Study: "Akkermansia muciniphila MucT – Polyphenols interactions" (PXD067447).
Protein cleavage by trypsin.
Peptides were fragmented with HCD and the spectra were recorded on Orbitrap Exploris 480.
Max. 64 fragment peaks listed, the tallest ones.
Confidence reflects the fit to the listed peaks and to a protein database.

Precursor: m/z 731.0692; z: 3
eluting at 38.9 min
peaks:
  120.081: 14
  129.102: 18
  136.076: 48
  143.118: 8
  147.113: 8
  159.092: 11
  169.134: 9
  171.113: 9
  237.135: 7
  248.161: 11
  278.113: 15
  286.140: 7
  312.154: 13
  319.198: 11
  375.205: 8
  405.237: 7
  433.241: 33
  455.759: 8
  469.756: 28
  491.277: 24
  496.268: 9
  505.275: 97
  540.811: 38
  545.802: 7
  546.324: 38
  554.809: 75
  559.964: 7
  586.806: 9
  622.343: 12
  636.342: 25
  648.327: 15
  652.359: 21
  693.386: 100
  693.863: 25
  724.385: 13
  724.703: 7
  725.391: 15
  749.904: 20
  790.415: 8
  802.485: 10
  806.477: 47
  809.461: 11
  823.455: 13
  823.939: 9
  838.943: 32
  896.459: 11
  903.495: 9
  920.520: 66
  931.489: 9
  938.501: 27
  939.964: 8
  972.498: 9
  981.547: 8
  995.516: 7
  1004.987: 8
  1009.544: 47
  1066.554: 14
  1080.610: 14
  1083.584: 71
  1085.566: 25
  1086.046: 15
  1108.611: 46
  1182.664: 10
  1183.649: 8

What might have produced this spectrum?
1. LGDKRPAAEAVYNLFINATK: 99%

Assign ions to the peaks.
505.28 b10^2 | 554.81 b11^2 | 1083.58 y9 | 920.52 y8 | 136.08 immonium Y | 1009.54 b10 | 806.48 y7 | 1108.61 b11 | 546.32 y5 | 433.24 y4 | 469.76 b9^2 | 938.50 b9 | 636.34 b12^2 | 749.90 b14^2 | 129.10 y1-18 | 725.39 precursor-17^3 | 278.11 internal YN | 1080.61 a11 | 120.08 immonium F | 1066.55 y9-17 | 248.16 y2 | 319.20 y3 | 809.46 b8 | 903.50 y8-17 | 496.27 b10-18^2 | 171.11 b2 | 981.55 a10 | 375.21 internal NLF | 147.11 y1 | 143.12 a2 | 545.80 b11-18^2 | 405.24 b8^2 | 286.14 b3

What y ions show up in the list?
y1, y2, y3, y4, y5, y7, y8 and y9.

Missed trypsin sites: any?
1 skipped, after K4.

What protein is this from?
Tetratricopeptide TPR_2 repeat protein (Amuc_0544, B2UP12), residues 609 to 628.

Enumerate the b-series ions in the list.
b2, b3, b8, b9, b10, b11, b12 and b14.